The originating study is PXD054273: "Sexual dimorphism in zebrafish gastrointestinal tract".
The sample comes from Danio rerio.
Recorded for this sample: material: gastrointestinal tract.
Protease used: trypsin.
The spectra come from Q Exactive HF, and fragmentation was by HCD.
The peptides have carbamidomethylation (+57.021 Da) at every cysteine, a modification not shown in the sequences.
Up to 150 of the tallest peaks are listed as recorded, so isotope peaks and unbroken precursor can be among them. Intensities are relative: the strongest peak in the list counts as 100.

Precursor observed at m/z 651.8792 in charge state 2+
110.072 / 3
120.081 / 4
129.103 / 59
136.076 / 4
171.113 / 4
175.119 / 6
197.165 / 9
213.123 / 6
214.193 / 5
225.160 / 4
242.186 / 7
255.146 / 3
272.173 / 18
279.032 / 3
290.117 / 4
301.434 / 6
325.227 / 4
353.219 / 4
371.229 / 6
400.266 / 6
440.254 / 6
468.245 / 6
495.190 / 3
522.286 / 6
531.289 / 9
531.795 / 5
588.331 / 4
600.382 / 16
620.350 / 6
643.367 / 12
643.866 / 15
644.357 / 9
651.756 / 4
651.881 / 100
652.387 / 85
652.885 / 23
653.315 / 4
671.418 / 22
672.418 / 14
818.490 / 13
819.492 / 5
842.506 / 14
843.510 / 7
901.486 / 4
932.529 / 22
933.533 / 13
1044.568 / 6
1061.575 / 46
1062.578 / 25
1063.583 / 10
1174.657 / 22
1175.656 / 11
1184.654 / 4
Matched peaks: 175.119 y1 +R, 272.173 y2 +P, 400.266 y3 +K, 600.382 y5 +SL, 671.418 y6 +A, 818.490 y7 +F, 932.529 y8 +N, 1061.575 y9 +E, 531.289 y9++, 1174.657 y10 +I, 242.186 b2 +KI, 371.229 b3 +E, 255.146 y2-NH3, 522.286 y9-H2O++, 225.160 b2-NH3, 353.219 b3-H2O, 468.245 b4-NH3, 214.193 a2, 643.367 p-NH3++, 651.881 p++, 120.081 imm F, 531.795 y9++ isotope, 643.866 p-NH3++ isotope, 652.387 p++ isotope, 652.885 p++ 2nd isotope, 672.418 y6 isotope, 819.492 y7 isotope, 933.533 y8 isotope, 1062.578 y9 isotope, 1063.583 y9 2nd isotope, 1175.656 y10 isotope
Interpretation: KIENFASLKPR (99%)
Precursor mass error: -1.3 ppm
Intensity explained: 76%
Bond coverage: 9 of 10
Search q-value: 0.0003
From protein: Amine oxidase (aoc2, A0A8M1N4I9)